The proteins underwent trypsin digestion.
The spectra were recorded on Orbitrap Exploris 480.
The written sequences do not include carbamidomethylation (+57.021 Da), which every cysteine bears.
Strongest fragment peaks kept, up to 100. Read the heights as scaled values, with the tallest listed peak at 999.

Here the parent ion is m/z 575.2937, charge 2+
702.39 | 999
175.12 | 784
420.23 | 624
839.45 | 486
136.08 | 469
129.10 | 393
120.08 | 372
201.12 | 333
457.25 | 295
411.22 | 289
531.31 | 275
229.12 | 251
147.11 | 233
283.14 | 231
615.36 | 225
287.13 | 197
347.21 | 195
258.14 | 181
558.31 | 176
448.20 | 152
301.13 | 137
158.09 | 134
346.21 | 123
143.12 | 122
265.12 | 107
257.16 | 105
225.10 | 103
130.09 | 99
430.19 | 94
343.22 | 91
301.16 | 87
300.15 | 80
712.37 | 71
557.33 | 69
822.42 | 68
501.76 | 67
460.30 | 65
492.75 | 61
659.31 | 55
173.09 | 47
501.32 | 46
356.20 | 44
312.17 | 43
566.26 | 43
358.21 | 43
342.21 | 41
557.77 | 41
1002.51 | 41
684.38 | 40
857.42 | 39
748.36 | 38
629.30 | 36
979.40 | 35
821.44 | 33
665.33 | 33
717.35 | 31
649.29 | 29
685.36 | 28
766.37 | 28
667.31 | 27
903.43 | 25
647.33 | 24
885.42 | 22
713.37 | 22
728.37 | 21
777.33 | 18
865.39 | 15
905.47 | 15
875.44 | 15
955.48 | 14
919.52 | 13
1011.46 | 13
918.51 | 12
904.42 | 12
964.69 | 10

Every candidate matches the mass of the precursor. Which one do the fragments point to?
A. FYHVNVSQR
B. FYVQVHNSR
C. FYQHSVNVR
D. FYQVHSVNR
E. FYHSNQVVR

Option: E; peptide: FYHSNQVVR.

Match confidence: very strong
Annotation:
- 702.39: y6
- 175.12: y1
- 420.23: y7^2
- 839.45: y7
- 136.08: Y immonium
- 120.08: F immonium
- 411.22: y7-H2O^2
- 283.14: a2
- 615.36: y5
- 448.20: b3
- 301.13: int(YH)
- 158.09: y1-NH3
- 257.16: y2-NH3
- 225.10: int(HS)
- 430.19: b3-H2O
- 822.42: y7-NH3
- 501.76: y8^2
- 492.75: y8-H2O^2
- 501.32: y4
- 1002.51: y8
- 684.38: y6-H2O
- 821.44: y7-H2O
- 685.36: y6-NH3
- 777.33: b6